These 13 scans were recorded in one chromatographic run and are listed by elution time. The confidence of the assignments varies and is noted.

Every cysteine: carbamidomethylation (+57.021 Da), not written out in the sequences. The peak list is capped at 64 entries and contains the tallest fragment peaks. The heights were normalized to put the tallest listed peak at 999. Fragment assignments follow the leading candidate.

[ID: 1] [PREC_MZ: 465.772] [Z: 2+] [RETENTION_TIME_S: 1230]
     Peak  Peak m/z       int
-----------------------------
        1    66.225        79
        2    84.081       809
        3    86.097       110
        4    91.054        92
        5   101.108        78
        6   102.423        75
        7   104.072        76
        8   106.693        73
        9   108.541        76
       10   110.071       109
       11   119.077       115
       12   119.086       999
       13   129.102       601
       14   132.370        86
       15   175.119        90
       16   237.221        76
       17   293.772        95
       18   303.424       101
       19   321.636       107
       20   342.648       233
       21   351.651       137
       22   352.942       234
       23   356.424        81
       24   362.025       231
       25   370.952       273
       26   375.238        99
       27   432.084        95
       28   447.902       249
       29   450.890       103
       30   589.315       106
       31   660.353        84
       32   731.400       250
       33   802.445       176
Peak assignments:
* 84.081 = Imm-K-NH3
* 86.097 = Imm-L/I
* 101.108 = a_1
* 175.119 = y_1
* 375.238 = y_3
* 731.400 = y_7
* 802.445 = y_8
Interpretation: KAAAVDSLR
Match confidence: very likely
Also possible: none found

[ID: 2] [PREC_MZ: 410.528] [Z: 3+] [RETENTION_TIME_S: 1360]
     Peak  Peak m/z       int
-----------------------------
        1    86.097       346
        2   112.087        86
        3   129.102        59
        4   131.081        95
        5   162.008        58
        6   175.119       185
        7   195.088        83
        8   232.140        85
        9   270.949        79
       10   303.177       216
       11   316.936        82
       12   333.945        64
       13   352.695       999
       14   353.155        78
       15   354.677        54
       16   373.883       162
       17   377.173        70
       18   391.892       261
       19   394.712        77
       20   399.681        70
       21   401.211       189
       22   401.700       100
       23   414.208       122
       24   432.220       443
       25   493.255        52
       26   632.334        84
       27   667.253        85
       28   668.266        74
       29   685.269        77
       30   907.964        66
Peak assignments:
* 86.097 = Imm-L/I
* 112.087 = Imm-R-NH3
* 131.081 = a_2
* 175.119 = y_1
* 195.088 = internal GH
* 232.140 = y_2
* 303.177 = y_3
* 353.155 = b_4
* 399.681 = b_8++
* 414.208 = y_4-H2O
* 432.220 = y_4
* 632.334 = y_6
* 685.269 = b_7
Interpretation: SAGHMNSLEAGR
Match confidence: near certain
Also possible: none found

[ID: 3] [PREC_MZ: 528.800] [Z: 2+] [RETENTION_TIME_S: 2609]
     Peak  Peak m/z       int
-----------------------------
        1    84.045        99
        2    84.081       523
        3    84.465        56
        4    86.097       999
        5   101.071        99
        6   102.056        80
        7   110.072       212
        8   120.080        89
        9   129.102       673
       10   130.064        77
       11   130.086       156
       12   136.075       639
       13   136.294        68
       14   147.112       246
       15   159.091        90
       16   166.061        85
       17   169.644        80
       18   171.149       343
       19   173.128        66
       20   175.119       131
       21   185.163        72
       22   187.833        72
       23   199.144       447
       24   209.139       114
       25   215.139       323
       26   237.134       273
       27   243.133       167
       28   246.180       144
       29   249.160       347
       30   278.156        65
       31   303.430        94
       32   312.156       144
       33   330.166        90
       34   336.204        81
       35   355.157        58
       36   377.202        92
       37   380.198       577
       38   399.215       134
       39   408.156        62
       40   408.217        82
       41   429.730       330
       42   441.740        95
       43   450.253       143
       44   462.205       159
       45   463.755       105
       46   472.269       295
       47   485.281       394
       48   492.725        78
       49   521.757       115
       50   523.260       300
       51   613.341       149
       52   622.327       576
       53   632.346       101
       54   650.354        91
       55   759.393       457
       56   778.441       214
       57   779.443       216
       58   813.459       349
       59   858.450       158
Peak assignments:
* 110.072 = Imm-H
* 120.080 = Imm-F
* 171.149 = a_2
* 175.119 = y_1
* 199.144 = b_2
* 336.204 = internal VVH
* 380.198 = y_6++
* 429.730 = y_7++
* 441.740 = b_8++
* 523.260 = y_4
* 622.327 = y_5
* 759.393 = y_6
* 858.450 = y_7
Interpretation: VVVHVSNFR
Match confidence: near certain
Also possible: none found

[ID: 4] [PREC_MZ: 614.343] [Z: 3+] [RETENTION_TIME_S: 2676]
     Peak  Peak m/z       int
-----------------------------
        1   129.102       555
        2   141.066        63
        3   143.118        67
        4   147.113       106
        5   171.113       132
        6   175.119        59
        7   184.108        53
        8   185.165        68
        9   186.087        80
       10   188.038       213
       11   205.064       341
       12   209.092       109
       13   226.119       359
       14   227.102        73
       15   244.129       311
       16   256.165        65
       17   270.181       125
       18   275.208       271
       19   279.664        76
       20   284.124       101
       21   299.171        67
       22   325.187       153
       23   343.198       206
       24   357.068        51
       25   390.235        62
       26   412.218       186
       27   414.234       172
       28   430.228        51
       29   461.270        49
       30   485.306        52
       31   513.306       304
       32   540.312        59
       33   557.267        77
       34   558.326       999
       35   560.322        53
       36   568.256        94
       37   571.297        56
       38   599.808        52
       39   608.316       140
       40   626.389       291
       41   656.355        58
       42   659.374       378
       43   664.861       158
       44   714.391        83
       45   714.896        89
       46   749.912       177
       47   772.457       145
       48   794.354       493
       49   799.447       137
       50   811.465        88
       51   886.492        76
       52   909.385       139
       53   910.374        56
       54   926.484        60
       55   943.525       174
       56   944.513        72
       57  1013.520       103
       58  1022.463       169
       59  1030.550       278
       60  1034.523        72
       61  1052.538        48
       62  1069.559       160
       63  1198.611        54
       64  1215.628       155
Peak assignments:
* 129.102 = y_1-H2O
* 143.118 = internal VA-CO
* 147.113 = y_1
* 171.113 = internal VA
* 186.087 = internal GQ
* 226.119 = b_2-H2O
* 227.102 = b_2-NH3
* 244.129 = b_2
* 270.181 = internal VAV
* 275.208 = y_2
* 279.664 = y_5++
* 284.124 = internal PAD
* 299.171 = internal IGQ
* 325.187 = b_3-H2O
* 343.198 = b_3
* 390.235 = y_3
* 412.218 = internal PADK
* 414.234 = b_4
* 461.270 = y_4
* 485.306 = a_5
* 513.306 = b_5
* 540.312 = y_5-H2O
* 558.326 = y_5
* 571.297 = y_11-NH3++
* 599.808 = y_12-NH3++
* 608.316 = y_12++
* 626.389 = b_6
* 656.355 = y_13-NH3++
* 659.374 = y_6
* 664.861 = y_13++
* 714.391 = y_14++
* 714.896 = y_14++ 13C
* 749.912 = y_15++
* 772.457 = y_7
* 799.447 = y_16++
* 811.465 = b_8
* 886.492 = y_8
* 926.484 = y_9-NH3
* 943.525 = y_9
* 1013.520 = y_10-NH3
* 1030.550 = y_10
* 1052.538 = b_11-NH3
* 1069.559 = b_11
* 1198.611 = y_12-NH3
* 1215.628 = y_12
Interpretation: DKVAVIGQSGNLTPADKK
Match confidence: near certain
Also possible: none found

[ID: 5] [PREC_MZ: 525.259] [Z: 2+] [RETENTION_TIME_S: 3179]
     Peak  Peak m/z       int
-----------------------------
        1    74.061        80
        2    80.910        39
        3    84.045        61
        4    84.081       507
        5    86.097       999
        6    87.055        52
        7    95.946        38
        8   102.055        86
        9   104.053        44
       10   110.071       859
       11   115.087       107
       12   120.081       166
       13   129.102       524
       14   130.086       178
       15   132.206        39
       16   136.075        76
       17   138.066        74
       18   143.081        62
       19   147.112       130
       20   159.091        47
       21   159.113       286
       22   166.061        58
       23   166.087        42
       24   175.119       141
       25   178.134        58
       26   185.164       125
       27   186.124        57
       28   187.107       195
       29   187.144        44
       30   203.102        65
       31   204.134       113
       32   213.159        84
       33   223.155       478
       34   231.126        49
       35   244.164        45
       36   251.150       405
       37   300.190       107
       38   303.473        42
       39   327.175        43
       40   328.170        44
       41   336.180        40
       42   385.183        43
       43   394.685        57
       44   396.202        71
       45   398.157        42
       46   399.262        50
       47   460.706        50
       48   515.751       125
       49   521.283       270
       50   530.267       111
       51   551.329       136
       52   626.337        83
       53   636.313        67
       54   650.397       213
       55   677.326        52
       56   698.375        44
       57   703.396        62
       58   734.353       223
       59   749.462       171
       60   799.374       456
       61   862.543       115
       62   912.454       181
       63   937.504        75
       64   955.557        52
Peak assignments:
* 84.045 = Imm-Q-NH3
* 86.097 = Imm-L/I
* 110.071 = Imm-H
* 120.081 = Imm-F
* 136.075 = Imm-Y
* 175.119 = y_1
* 223.155 = a_2
* 251.150 = b_2
* 396.202 = b_3-H2O
* 521.283 = y_4
* 636.313 = y_5
* 799.374 = y_6
* 912.454 = y_7
Interpretation: HLYDAFQR
Match confidence: near certain
Also possible: none found
Probably mixed in: SVIVVGPHLK, 2+, precursor 524.83. Ions: y_1 147.112, b_2 187.107, b_3 300.190, b_4 399.262, y_5 551.329, y_6 650.397, y_7 749.462

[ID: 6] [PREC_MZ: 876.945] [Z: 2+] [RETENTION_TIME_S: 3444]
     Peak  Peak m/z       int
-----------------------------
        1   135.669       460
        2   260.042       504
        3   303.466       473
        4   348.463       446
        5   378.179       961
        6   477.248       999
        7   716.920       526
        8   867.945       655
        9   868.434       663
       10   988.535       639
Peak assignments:
* 378.179 = y_3
* 477.248 = y_4
* 867.945 = p-H2O++
* 868.434 = p-NH3++
* 988.535 = y_9
Interpretation: EYASGEKAEVIVVCAK
Match confidence: toss-up
Also possible: none found

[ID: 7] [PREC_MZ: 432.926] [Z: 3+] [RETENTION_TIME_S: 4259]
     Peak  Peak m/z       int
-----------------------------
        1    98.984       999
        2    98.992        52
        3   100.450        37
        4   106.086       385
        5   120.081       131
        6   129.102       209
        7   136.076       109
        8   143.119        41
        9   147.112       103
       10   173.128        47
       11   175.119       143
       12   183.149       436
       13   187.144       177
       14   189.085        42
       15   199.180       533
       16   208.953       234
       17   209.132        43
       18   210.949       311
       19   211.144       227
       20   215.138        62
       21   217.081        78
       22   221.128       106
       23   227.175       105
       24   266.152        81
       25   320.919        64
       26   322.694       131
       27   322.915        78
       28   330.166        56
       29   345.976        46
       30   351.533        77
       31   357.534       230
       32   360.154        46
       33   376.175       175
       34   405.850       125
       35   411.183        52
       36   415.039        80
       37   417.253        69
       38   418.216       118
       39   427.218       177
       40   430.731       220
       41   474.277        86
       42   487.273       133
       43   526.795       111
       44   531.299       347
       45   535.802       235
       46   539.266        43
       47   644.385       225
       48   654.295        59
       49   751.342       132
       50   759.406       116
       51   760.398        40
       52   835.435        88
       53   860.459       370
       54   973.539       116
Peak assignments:
* 175.119 = y_1
* 199.180 = a_2
* 209.132 = y_4++
* 227.175 = b_2
* 266.152 = y_6++
* 322.694 = y_7++
* 330.166 = internal LTD
* 357.534 = y_11+++
* 417.253 = y_4
* 427.218 = internal PLTD
* 430.731 = y_9++
* 474.277 = y_5
* 487.273 = y_10++
* 526.795 = y_11-H2O++
* 531.299 = y_6
* 535.802 = y_11++
* 644.385 = y_7
* 759.406 = y_8
* 860.459 = y_9
* 973.539 = y_10
Interpretation: LLPLTDLGGGGKR
Match confidence: near certain
Also possible: none found

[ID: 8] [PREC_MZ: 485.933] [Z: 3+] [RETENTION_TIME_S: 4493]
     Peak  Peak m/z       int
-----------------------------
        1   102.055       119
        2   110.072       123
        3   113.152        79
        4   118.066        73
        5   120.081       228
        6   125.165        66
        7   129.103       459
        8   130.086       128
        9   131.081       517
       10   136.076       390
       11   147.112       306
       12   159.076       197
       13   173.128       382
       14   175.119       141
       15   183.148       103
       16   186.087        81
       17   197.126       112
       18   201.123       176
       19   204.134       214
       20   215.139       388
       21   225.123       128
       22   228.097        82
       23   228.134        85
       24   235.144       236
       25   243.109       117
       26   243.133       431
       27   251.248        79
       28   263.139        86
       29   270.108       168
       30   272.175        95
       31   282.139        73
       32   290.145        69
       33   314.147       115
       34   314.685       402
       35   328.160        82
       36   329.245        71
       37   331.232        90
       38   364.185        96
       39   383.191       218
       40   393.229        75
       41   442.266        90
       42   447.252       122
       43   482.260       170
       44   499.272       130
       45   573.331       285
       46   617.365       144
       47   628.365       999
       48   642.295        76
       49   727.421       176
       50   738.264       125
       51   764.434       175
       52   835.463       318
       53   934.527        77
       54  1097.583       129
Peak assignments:
* 120.081 = Imm-F
* 129.103 = y_1-H2O
* 130.086 = y_1-NH3
* 131.081 = a_2
* 136.076 = Imm-Y
* 147.112 = y_1
* 159.076 = b_2
* 204.134 = y_2
* 228.097 = b_3-H2O
* 364.185 = internal SIY
* 447.252 = y_4
* 617.365 = y_6
* 764.434 = y_7
* 835.463 = y_8
* 934.527 = y_9
* 1097.583 = y_10
Interpretation: SASIYVAFAVKDGK
Match confidence: near certain
Also possible: none found

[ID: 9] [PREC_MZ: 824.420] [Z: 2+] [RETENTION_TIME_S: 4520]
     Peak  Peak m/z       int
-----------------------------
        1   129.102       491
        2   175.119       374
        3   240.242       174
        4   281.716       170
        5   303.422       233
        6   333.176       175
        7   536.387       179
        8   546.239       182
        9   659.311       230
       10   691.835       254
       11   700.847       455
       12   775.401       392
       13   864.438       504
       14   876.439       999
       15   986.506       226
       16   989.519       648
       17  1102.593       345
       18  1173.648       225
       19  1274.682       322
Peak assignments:
* 129.102 = y_1-H2O
* 333.176 = y_3
* 546.239 = b_5
* 659.311 = b_6
* 775.401 = y_9
* 876.439 = y_10
* 989.519 = y_11
* 1102.593 = y_12
* 1173.648 = y_13
* 1274.682 = y_14
Interpretation: MNQTALITGASGGIGEK
Match confidence: very likely
Also possible: none found

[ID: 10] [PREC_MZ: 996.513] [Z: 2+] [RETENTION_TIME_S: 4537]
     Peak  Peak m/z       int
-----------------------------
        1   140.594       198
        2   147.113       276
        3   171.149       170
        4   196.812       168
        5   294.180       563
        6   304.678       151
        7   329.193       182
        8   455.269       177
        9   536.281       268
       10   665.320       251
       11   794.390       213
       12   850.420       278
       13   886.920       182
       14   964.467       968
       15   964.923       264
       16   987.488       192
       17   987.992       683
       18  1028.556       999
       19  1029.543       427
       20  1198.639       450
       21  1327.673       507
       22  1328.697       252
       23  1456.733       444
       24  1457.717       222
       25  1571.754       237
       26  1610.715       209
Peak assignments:
* 147.113 = y_1
* 294.180 = y_2
* 455.269 = b_5
* 536.281 = y_4
* 665.320 = y_5
* 964.467 = y_8
* 987.488 = p-H2O++
* 987.992 = p-NH3++
* 1028.556 = b_10
* 1198.639 = b_12
* 1456.733 = b_14
Interpretation: LAGGRPVYVDGLEENQFK
Match confidence: very likely
Also possible: none found

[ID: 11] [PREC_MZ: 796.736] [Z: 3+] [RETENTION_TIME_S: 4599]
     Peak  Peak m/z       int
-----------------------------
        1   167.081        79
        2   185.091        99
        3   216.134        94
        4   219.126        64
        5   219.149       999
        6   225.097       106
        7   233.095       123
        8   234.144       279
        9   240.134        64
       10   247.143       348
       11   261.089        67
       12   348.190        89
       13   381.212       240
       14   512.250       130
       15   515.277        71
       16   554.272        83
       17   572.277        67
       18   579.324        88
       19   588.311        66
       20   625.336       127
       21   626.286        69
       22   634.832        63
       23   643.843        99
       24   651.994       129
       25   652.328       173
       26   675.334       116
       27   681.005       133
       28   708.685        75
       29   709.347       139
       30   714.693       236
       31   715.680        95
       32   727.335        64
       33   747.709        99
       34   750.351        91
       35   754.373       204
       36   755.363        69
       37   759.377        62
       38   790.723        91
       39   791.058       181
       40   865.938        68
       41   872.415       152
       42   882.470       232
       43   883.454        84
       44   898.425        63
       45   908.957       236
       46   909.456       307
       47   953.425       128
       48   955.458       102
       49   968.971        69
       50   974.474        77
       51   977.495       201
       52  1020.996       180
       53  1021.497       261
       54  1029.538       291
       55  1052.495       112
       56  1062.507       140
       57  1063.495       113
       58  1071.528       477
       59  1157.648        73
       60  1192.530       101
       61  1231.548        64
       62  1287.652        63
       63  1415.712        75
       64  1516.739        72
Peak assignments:
* 216.134 = y_2-H2O
* 219.149 = a_2
* 225.097 = internal SH
* 234.144 = y_2
* 247.143 = b_2
* 348.190 = b_3
* 381.212 = y_3
* 512.250 = y_4
* 515.277 = y_8++
* 554.272 = b_5-H2O
* 572.277 = b_5
* 579.324 = y_9++
* 625.336 = y_5
* 634.832 = y_10-H2O++
* 643.843 = y_10++
* 681.005 = y_17+++
* 747.709 = y_19+++
* 754.373 = y_6
* 790.723 = p-H2O+++
* 791.058 = p-NH3+++
* 872.415 = b_8
* 882.470 = y_7
* 908.957 = y_15++
* 909.456 = y_15++ 13C
* 955.458 = b_9-H2O
* 968.971 = y_16-NH3++
* 977.495 = y_16++
* 1020.996 = y_17++
* 1021.497 = y_17++ 13C
* 1029.538 = y_8
* 1062.507 = y_18-H2O++
* 1071.528 = y_18++
* 1157.648 = y_9
* 1231.548 = b_11
* 1415.712 = y_11
Interpretation: FVTSHSNVTEEKFKELMFSK
Match confidence: near certain
Also possible: none found

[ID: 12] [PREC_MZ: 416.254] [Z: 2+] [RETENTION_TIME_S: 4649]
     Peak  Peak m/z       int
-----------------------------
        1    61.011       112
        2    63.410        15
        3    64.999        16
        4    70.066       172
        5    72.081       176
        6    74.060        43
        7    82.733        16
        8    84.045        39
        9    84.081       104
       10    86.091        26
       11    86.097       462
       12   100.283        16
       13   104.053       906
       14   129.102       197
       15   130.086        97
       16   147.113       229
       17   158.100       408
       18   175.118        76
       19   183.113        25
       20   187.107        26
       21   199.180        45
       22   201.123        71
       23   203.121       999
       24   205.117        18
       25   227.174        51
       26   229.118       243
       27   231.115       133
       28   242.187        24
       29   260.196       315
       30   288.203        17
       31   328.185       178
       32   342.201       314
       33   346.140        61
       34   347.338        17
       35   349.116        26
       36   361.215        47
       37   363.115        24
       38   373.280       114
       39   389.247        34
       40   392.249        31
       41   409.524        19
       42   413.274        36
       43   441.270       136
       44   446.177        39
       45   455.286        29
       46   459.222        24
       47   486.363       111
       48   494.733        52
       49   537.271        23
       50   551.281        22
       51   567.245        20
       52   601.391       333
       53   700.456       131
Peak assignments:
* 72.081 = Imm-V
* 84.081 = Imm-K-NH3
* 86.097 = Imm-L/I
* 104.053 = Imm-M
* 129.102 = y_1-H2O
* 130.086 = y_1-NH3
* 147.113 = y_1
* 199.180 = internal II-CO
* 201.123 = internal DI-CO
* 203.121 = a_2
* 227.174 = internal II
* 229.118 = internal DI
* 231.115 = b_2
* 242.187 = y_2-H2O
* 260.196 = y_2
* 328.185 = internal VDI
* 342.201 = internal DII
* 346.140 = b_3
* 373.280 = y_3
* 441.270 = internal VDII
* 455.286 = internal DIII
* 459.222 = b_4
* 486.363 = y_4
* 601.391 = y_5
* 700.456 = y_6
Interpretation: MVDIIIK
Match confidence: near certain
Also possible: none found

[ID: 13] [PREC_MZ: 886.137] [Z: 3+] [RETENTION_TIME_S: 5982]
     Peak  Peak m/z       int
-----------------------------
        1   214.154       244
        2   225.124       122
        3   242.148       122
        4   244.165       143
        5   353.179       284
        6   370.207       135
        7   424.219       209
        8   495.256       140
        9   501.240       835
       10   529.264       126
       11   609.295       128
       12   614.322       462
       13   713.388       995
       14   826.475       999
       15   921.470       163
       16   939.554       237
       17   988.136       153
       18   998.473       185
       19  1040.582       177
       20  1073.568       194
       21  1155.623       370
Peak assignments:
* 214.154 = a_2
* 225.124 = b_2-NH3
* 242.148 = b_2
* 353.179 = b_3-NH3
* 370.207 = b_3
* 424.219 = b_4-NH3
* 495.256 = b_5-NH3
* 501.240 = y_4
* 609.295 = b_7-NH3
* 614.322 = y_5
* 713.388 = y_6
* 826.475 = y_7
* 939.554 = y_8
* 1155.623 = y_10
Interpretation: QLQAAGGITSM[+15.9949]KEAVDTLIVIPNDR
Match confidence: very likely
Also possible: none found

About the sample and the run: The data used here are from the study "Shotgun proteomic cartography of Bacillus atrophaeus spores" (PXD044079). The sample derives from Bacillus atrophaeus ATCC 9372. Recorded for this sample: strain: ATCC 9372; material: spores; extract: SDS-PAGE single band, trypsin digest. Protease: trypsin. The instrument was Q Exactive HF.